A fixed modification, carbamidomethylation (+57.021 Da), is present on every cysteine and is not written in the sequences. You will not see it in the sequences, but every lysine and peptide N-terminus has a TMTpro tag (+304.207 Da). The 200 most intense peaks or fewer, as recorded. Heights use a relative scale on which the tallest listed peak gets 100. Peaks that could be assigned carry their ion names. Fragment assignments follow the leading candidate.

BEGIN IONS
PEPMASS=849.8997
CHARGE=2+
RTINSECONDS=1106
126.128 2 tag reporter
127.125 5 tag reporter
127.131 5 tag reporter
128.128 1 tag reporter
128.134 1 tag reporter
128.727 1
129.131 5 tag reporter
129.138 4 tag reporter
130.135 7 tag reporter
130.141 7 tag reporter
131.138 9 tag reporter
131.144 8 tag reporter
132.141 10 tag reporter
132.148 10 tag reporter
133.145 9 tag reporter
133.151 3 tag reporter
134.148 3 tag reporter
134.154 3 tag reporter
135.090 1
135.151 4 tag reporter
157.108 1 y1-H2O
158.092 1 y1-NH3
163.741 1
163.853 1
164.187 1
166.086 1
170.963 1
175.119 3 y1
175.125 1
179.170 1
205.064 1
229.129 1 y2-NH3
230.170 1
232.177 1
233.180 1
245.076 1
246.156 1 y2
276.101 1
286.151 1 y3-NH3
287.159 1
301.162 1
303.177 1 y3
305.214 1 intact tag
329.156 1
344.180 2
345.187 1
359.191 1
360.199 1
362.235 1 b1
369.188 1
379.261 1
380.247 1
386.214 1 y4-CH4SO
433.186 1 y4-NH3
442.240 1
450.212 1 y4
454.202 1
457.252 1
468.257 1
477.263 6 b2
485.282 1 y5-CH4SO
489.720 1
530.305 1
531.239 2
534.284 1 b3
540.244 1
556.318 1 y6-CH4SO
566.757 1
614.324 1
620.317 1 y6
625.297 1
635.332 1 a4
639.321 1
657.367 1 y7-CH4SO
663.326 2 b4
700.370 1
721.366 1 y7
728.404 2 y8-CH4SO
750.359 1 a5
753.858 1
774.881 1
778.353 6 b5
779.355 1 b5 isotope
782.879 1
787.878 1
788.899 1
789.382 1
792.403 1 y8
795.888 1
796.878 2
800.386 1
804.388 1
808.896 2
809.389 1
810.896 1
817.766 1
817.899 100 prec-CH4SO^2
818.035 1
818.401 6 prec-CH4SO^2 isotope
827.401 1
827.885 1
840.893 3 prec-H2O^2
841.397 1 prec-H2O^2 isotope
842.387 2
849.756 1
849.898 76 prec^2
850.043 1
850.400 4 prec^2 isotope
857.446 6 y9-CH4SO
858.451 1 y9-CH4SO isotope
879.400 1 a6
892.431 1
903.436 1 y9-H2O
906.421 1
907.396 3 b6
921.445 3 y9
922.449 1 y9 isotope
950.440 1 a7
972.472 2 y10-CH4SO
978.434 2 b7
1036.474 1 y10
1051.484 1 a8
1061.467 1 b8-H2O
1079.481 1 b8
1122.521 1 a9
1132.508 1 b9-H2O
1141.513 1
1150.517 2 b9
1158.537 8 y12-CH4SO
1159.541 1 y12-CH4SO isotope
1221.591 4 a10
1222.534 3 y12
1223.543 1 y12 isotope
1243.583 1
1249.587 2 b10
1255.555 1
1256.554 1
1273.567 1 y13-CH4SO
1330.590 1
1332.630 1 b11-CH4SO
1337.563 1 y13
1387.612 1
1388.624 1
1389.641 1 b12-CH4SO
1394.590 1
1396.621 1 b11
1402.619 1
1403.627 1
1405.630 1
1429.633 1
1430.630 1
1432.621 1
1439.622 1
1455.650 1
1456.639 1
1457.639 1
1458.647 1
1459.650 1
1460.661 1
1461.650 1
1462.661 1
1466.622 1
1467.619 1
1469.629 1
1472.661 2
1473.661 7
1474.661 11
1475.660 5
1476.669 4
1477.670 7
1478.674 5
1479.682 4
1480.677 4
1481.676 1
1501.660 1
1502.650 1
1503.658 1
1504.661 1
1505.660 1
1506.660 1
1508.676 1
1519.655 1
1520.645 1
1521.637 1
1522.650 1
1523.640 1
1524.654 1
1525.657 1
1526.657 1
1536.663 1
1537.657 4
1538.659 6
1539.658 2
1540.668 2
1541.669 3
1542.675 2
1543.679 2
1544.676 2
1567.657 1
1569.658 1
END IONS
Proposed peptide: GDGEDEATAVM(ox)GAR
Est. probability: 0.99
Modifications: oxidation on M11
Formula: C61[13C]7H112N18[15N]2O28S
Calculated mass: 1697.7851 Da
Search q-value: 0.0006
Taxon: Mus musculus
Observed mass: 1697.785 Da
Order not fixed by the main ion series: none

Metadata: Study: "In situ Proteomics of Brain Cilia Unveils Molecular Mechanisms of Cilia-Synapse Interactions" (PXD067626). Sample: Mus musculus. Sample details: extract: streptavidin-enriched biotinylated proteins; fraction: fraction 1. Digest: trypsin. Fragmentation method: HCD.